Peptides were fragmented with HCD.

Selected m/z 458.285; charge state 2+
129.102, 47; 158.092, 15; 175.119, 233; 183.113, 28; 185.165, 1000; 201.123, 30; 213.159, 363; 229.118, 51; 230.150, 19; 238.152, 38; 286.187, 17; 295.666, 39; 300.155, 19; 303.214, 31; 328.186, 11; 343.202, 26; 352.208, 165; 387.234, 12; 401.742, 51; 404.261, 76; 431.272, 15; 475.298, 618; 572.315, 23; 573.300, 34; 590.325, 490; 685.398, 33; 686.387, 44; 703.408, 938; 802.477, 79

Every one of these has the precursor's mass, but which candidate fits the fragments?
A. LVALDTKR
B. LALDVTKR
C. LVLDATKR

The answer is LVLDATKR, option C. In terms of matched b and y ions, the counts are 8 for A, 5 for B and 12 for C.

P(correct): 0.99
Assigned peaks:
- y1, 175.119
- y2, 303.214
- y3, 404.261
- y4, 475.298
- y4^2+, 238.152
- y5, 590.325
- y5^2+, 295.666
- y6, 703.408
- y6^2+, 352.208
- y7, 802.477
- y7^2+, 401.742
- b2, 213.159
- y1-NH3, 158.092
- y2-NH3, 286.187
- y3-NH3, 387.234
- y5-H2O, 572.315
- y5-NH3, 573.300
- y6-H2O, 685.398
- y6-NH3, 686.387
- y6-H2O^2+, 343.202
- a2, 185.165
- int(LD-CO), 201.123
- int(LD), 229.118
- int(TK), 230.150
- int(LDA), 300.155
- int(VLD), 328.186